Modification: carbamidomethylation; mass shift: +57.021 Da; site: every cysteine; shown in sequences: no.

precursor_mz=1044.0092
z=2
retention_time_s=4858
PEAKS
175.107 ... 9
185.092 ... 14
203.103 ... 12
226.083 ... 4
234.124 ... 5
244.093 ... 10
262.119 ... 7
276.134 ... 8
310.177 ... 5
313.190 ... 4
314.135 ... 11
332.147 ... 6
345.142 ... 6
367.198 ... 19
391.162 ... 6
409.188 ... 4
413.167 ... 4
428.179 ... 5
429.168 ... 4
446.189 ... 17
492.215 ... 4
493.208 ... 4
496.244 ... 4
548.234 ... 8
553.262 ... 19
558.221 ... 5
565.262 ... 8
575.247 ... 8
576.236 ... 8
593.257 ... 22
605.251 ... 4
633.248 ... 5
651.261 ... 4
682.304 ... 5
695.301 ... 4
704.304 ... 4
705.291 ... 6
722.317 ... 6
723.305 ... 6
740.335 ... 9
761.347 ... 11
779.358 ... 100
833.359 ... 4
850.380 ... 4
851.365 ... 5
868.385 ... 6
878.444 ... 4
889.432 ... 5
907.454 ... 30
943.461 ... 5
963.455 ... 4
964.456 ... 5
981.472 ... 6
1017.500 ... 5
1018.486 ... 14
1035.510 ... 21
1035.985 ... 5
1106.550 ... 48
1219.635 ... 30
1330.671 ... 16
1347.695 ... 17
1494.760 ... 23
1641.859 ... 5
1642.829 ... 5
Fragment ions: y2 +YK 310.18; y3 +G 367.20; y4 +E 496.24; y5 +G 553.26; y6 +E 682.30; y7 +P 779.36; y8 +K 907.45; y9 +Q 1035.51; y10 +A 1106.55; y11 +L 1219.64; y12 +Q 1347.70; y13 +F 1494.76; y15^2+ +NF 878.44; b2 +TT 203.10; b3 +E 332.15; b4 +N 446.19; b5 +F 593.26; b7 +FQ 868.39; b8 +L 981.47; b16^2+ 889.43; y7-18 761.35; y9-18 1017.50; y9-17 1018.49; y12-17 1330.67; b2-18 185.09; b3-18 314.14; b4-18 428.18; b4-17 429.17; b5-18 575.25; b5-17 576.24; b6-18 722.32; b6-17 723.31; b7-18 850.38; b7-17 851.37; b8-18 963.46; a2 175.11; a5 565.26; EN-18 internal 226.08; NF-28 internal 234.12; EN internal 244.09; NF internal 262.12; FQ internal 276.13; QLA internal 313.19; TEN internal 345.14; ENF internal 391.16; NFF internal 409.19; PEGE internal 413.17; b8-18 isotope 964.46
Candidates, best first:
1. TTENFFQLAQKPEGEGYK, 0.99
Modified residues: none; Theoretical neutral mass: 2086.0007 Da; Cleavages seen: 15 of 17; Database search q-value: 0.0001; Observed mass: 2086.004 Da; Order taken from the database: Y17-K18

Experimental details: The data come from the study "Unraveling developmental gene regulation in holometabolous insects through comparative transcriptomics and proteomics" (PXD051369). Source organism: Bombyx mori. Recorded for this sample: material: whole animal; time: egg, freshly laid (white); stage: egg. The sample was digested using trypsin. Fragment spectra were generated by HCD and measured on Orbitrap Exploris 480.